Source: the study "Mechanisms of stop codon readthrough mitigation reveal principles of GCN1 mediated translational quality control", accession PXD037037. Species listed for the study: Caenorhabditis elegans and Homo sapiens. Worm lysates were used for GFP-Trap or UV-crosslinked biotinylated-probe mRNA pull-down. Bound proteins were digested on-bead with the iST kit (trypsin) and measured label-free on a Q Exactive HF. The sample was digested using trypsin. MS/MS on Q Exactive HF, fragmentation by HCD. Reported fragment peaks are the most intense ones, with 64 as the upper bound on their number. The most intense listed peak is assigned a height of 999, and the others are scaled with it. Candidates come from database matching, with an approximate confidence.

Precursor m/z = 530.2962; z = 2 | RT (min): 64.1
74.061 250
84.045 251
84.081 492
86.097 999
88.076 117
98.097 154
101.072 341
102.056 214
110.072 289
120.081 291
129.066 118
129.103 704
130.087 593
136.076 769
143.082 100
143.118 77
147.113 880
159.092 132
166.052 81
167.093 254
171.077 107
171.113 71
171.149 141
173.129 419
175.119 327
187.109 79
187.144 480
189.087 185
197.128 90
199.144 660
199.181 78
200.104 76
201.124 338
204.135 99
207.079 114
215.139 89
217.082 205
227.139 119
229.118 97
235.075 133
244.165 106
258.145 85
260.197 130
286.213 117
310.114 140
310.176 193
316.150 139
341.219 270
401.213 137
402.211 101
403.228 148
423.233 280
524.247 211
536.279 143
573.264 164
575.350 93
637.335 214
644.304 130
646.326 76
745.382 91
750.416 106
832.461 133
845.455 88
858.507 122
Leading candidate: TIH(+57.02)DLLYK 0.60; else TIHD(+57.02)LLYK 0.05
The fragments leave the site open.
Neutral mass: 1058.578 Da
Annotated peaks (best match):
74.061,a1
84.081,Imm-K-NH3
86.097,Imm-L/I
110.072,Imm-H
129.103,y1-H2O
130.087,y1-NH3
136.076,Imm-Y
147.113,y1
187.144,a2
197.128,b2-H2O
215.139,b2
310.176,y2
423.233,y6^2
524.247,b4
637.335,b5
750.416,b6
845.455,y6